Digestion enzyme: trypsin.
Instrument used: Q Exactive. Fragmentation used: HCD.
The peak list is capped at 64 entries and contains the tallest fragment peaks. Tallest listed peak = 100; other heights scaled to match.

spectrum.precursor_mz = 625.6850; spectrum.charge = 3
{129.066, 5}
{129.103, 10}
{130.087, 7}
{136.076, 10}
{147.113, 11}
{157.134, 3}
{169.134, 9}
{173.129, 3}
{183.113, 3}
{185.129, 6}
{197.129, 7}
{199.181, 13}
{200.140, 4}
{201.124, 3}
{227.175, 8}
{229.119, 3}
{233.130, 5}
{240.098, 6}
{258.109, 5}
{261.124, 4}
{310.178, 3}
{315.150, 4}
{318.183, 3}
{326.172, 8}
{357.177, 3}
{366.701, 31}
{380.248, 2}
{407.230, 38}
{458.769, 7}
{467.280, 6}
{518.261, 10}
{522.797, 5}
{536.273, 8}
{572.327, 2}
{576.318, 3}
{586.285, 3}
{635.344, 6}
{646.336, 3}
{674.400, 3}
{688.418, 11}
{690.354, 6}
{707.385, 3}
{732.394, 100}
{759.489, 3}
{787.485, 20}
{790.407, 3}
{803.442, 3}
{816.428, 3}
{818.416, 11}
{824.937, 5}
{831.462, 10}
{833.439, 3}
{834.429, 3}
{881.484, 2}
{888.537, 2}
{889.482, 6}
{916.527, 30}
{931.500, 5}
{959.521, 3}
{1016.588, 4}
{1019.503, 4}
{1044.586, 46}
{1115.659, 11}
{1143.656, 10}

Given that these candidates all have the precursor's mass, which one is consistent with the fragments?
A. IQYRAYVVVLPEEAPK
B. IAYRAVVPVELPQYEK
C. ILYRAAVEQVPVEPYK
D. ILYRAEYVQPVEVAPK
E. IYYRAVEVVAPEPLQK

Answer: C
Matching b and y ions: 3 for A, 4 for B, 20 for C, 5 for D and 2 for E.

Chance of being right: 0.99
Interpreted peaks: 732.394: y6; 1044.586: b9; 407.230: y3; 366.701: y6^2; 916.527: b8; 787.485: b7; 199.181: a2; 147.113: y1; 688.418: b6; 1115.659: a10; 136.076: Y immonium; 129.103: y1-H2O; 518.261: y4-H2O; 1143.656: b10; 831.462: y7; 169.134: internal VP-CO; 227.175: b2; 536.273: y4; 326.172: internal PVE; 458.769: b8^2; 130.087: y1-NH3; 197.129: internal VP; 635.344: y5; 240.098: internal EQ-H2O; 824.937: y14^2; 522.797: b9^2; 233.130: internal PY-CO; 258.109: internal EQ; 261.124: internal PY; 1016.588: a9; 759.489: a7; 816.428: y14-NH3^2; 959.521: y8; 357.177: internal VEQ; 310.178: y2; 201.124: internal VE-CO; 229.119: internal VE; 586.285: internal PVEPY; 881.484: y15^2; 572.327: b10^2; 888.537: a8